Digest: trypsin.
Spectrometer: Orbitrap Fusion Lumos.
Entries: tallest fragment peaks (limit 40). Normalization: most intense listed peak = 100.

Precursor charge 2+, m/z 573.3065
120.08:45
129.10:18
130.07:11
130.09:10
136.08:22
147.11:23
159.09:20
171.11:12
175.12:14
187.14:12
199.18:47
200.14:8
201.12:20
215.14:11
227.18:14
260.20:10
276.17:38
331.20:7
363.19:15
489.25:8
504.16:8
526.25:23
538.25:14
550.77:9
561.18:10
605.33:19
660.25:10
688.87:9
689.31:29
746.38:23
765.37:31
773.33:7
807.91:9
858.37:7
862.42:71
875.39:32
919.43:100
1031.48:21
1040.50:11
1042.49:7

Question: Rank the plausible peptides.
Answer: LLGPC(cam)MDVIK (99%)

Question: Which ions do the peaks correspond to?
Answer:
- 129.10: y1-H2O
- 130.09: y1-NH3
- 147.11: y1
- 199.18: a2
- 227.18: b2
- 260.20: y2
- 504.16: internal PC(cam)MD
- 605.33: y5
- 765.37: y6
- 862.42: y7
- 919.43: y8

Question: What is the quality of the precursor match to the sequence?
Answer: The calculated m/z comes out at 573.3065, for an error of 0.0 ppm.

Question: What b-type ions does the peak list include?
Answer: b2.

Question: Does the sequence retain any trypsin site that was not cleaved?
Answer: Missed cleavages: none.